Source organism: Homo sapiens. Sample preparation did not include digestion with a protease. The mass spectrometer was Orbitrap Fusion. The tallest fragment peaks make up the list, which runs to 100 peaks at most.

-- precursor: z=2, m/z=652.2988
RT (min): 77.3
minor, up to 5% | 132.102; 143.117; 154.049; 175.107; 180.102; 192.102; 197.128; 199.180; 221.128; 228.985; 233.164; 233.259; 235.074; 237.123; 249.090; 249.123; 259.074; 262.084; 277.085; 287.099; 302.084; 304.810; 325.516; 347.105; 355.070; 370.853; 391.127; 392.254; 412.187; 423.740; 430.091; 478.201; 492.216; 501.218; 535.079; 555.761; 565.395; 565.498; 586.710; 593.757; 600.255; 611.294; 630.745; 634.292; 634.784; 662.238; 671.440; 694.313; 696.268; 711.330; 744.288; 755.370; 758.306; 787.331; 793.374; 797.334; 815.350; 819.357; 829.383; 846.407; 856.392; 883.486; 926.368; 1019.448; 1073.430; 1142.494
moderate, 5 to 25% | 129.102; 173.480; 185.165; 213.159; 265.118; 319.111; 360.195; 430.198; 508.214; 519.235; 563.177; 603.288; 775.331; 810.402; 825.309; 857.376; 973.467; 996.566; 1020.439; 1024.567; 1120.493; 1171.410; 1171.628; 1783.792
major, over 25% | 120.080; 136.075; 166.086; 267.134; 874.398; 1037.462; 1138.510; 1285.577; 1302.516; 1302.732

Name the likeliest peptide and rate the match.
VLM[+15.9949]ENGDVYTF
P(correct): 99%

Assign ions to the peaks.
120.08 imm. F | 136.08 imm. Y | 166.09 y1 | 185.17 a2 | 213.16 b2 | 237.12 YT-CO internal | 249.09 M[+15.9949]E-CO internal | 249.12 y2-H2O | 259.07 M[+15.9949]E-H2O internal | 265.12 YT internal | 267.13 y2 | 277.09 M[+15.9949]E internal | 287.10 NGD internal | 360.20 b3 | 391.13 M[+15.9949]EN internal | 412.19 y3-H2O | 430.20 y3 | 711.33 b7-CH4SO | 758.31 b7-NH3 | 775.33 b7 | 810.40 b8-CH4SO | 846.41 a8 | 856.39 b8-H2O | 857.38 b8-NH3 | 874.40 b8 | 973.47 b9-CH4SO | 1019.45 b9-H2O | 1020.44 b9-NH3 | 1037.46 b9 | 1073.43 y9-H2O | 1120.49 b10-H2O | 1138.51 b10

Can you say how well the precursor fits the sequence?
The computed m/z is 652.2974; the error is therefore +2.2 ppm.